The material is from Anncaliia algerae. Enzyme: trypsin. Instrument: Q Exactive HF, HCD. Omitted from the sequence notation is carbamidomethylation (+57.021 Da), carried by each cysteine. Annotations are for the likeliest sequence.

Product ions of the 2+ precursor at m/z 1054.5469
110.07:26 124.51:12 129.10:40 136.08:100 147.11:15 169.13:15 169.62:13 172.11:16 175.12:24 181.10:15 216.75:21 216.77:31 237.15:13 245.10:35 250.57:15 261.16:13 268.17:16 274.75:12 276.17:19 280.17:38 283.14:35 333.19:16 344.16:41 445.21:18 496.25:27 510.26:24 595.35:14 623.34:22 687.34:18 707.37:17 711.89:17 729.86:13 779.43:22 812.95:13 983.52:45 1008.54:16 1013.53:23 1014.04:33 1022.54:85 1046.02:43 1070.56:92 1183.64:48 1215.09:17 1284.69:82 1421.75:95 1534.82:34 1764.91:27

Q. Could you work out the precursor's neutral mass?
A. By the relation M = (m/z − 1.00728) × 2, M is 2107.079 Da.

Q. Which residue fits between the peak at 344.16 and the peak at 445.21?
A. The interval measures 101.05 and matches threonine (T), residue mass 101.05.

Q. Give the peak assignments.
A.
| m/z | ion |
|---|---|
| 175.12 | y(1) +R |
| 333.19 | y(3) +TG |
| 496.25 | y(4) +Y |
| 779.43 | y(7) +GLI |
| 983.52 | y(9) +GF |
| 1070.56 | y(10) +S |
| 1183.64 | y(11) +I |
| 1284.69 | y(12) +T |
| 1421.75 | y(13) +H |
| 1534.82 | y(14) +I |
| 1764.91 | y(16) +TE |
| 245.10 | b(2) +M(ox)P |
| 344.16 | b(3) +V |
| 445.21 | b(4) +T |
| 687.34 | b(6) +EI |
| 181.10 | b(2)-CH4SO |
| 280.17 | b(3)-CH4SO |
| 510.26 | b(5)-CH4SO |
| 623.34 | b(6)-CH4SO |
| 1022.54 | parent-CH4SO++ |
| 1046.02 | parent-NH3++ |
| 110.07 | Imm-H |
| 136.08 | Imm-Y |

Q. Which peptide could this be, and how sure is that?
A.
1) M(ox)PVTEIHTISGFGLIYTGR, very strong

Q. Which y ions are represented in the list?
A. y1, y3, y4, y7, y9, y10, y11, y12, y13, y14 and y16.

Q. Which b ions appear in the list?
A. b2, b3, b4 and b6.

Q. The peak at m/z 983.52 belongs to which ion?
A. Identity of m/z 983.52: y(9) - the last 9 residues (GFGLIYTGR), charge 1+.